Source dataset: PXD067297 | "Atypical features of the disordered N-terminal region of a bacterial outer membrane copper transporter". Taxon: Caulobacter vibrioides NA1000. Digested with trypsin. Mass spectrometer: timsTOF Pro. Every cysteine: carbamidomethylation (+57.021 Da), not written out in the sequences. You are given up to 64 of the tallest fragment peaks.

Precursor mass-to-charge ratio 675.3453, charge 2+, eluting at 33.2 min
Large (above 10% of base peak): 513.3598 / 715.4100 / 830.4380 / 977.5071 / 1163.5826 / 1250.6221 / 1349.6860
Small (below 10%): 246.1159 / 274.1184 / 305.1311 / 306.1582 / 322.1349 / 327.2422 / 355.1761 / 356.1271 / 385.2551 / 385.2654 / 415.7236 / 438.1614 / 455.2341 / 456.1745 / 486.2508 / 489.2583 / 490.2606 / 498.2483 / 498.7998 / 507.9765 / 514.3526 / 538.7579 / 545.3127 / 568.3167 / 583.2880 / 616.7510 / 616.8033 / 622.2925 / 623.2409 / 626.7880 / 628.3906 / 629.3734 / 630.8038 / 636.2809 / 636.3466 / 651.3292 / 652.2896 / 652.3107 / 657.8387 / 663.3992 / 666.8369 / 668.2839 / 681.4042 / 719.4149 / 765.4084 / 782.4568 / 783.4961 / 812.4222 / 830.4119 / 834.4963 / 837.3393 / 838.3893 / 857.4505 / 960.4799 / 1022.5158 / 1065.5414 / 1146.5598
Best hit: VSWFDSDKPLR (firm, 99%)
Calculated mass: 1348.6776 Da; Error: -1.1 ppm; Intensity explained: 73%; Backbone bonds with an ion: 7 of 10; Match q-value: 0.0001; Species: Caulobacter vibrioides
Assigned peaks: SW internal (274.1184), b3-H2O (355.1761), y3 (385.2551), y7++ (415.7236), y8++ (489.2583), y4 (513.3598), y10-H2O++ (616.8033), precursor-NH3++ (666.8369), y6 (715.4100), y7-H2O (812.4222), y7 (830.4380), b7 (837.3393), y8-NH3 (960.4799), y8 (977.5071), y9-NH3 (1146.5598), y9 (1163.5826), y10 (1250.6221), precursor (1349.6860)